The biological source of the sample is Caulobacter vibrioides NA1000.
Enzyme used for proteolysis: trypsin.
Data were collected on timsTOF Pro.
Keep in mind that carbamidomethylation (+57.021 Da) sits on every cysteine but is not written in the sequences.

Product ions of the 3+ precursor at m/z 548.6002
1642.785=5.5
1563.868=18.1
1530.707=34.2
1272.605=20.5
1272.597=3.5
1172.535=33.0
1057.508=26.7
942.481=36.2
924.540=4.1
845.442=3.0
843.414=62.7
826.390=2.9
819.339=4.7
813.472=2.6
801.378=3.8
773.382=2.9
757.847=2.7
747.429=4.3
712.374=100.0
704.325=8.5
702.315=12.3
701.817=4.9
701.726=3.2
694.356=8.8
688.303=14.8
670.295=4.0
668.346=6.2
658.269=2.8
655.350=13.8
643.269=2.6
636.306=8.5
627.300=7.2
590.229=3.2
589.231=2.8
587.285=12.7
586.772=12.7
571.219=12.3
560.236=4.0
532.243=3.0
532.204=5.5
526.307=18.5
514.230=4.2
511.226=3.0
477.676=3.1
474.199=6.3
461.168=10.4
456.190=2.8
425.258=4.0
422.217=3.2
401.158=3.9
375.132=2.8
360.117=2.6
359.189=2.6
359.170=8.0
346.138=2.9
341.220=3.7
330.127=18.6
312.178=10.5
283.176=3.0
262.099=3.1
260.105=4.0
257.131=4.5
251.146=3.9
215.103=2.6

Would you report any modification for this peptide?
None to report.

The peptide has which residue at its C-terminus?
The residue is arginine (R).

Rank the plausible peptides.
- IGAMVDDVMGETLHR, almost certain, 99%

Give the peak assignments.
712.374 y6; 843.414 y7; 942.481 y8; 1530.707 y14; 1172.535 y10; 1057.508 y9; 330.127 internal-VDD; 526.307 y4; 655.350 y5; 586.772 y10^2; 587.285 b6; 702.315 b7; 312.178 y2; 461.168 internal-MVDD; 694.356 y6-H2O; 636.306 y11^2; 627.300 y11-H2O^2; 701.817 y12^2; 260.105 internal-GAM; 425.258 y3; 801.378 b8; 422.217 y7^2; 773.382 a8; 826.390 y7-NH3; 215.103 internal-VD

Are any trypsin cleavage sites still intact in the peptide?
There are none.

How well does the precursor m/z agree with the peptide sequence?
Against the calculated m/z of 548.6008, the error is -1.2 ppm.

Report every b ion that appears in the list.
b6, b7 and b8.

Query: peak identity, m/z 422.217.
At m/z 422.217 the ion is y7^2, which denotes the last 7 residues (MGETLHR), charge 2+.